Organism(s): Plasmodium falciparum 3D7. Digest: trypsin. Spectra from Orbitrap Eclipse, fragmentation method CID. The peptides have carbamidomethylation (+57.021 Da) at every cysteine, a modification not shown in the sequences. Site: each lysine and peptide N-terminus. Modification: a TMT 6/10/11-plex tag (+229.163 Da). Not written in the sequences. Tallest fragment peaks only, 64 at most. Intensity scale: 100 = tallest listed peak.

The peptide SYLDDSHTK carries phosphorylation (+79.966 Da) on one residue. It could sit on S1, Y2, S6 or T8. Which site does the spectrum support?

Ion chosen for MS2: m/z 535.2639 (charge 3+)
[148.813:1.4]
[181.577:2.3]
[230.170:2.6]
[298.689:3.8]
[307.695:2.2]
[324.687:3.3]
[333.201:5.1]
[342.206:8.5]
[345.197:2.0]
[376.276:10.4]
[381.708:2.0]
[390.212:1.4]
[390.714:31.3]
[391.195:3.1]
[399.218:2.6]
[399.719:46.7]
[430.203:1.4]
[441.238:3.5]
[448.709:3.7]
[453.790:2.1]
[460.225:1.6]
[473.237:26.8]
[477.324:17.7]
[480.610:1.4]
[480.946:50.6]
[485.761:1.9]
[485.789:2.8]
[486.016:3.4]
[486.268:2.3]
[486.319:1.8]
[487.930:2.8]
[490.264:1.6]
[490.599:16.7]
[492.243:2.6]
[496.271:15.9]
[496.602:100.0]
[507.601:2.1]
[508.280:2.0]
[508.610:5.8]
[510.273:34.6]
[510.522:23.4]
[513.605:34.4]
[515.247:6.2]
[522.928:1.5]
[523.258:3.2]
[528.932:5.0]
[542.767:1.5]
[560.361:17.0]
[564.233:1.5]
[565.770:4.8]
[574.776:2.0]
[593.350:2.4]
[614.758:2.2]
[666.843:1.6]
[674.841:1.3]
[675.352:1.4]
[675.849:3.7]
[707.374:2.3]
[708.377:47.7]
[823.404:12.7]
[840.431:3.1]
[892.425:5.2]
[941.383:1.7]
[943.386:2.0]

The peptide is SYLDDS(+79.97)HTK, with the modification on S6. y3++ at 307.695, y2 at 477.324 and b7++ at 564.233: consistent with S6, not with T8. When tested against y5++ at 448.709, b4 at 708.377 and b5 at 823.404, the placement at S6 holds and the placement at Y2 does not. Ion(s) y5++ at 448.709, b4 at 708.377 and b5 at 823.404: match for S6, no match for S1.

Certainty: almost certain
Explained peaks: 230.170: cleaved tag; 298.689: y3-H2O++; 307.695: y3++; 342.206: y4-H3PO4++; 376.276: y1; 391.195: y4++; 399.719: y5-H3PO4++; 448.709: y5++; 477.324: y2; 515.247: b7-H3PO4++; 564.233: b7++; 565.770: b8-H3PO4++; 593.350: b3; 614.758: b8++; 708.377: b4; 823.404: b5; 892.425: b6-H3PO4